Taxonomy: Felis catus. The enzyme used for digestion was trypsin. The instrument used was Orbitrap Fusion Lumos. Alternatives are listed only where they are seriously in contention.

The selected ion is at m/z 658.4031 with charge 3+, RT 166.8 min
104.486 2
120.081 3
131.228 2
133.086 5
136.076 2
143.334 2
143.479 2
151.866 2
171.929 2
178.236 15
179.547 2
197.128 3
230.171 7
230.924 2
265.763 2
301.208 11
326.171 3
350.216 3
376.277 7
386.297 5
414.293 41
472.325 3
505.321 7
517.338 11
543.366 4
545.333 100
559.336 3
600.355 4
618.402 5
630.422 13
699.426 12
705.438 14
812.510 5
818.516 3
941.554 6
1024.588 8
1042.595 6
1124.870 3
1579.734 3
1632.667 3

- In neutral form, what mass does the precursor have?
  1972.187 Da [(m/z − 1.00728) × 3].

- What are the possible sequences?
  - [TMT6plex]-LQEVIETLLSLEK[TMT6plex] | very high, 99%

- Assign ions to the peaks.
  230.17 -> intact tag, 376.28 -> y(1), 505.32 -> y(2), 600.36 -> b(3), 618.40 -> y(3), 699.43 -> b(4), 705.44 -> y(4), 812.51 -> b(5), 818.52 -> y(5), 941.55 -> b(6), 1024.59 -> b(7)-H2O, 1042.60 -> b(7)

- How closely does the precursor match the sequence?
  Since the calculated m/z is 658.4027, the error works out to +0.6 ppm.

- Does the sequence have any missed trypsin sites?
  None.

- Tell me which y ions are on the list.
  y1, y2, y3, y4 and y5.

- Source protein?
  PCI domain-containing protein (PSMD12, A0ABI8A307), residues 122 to 134.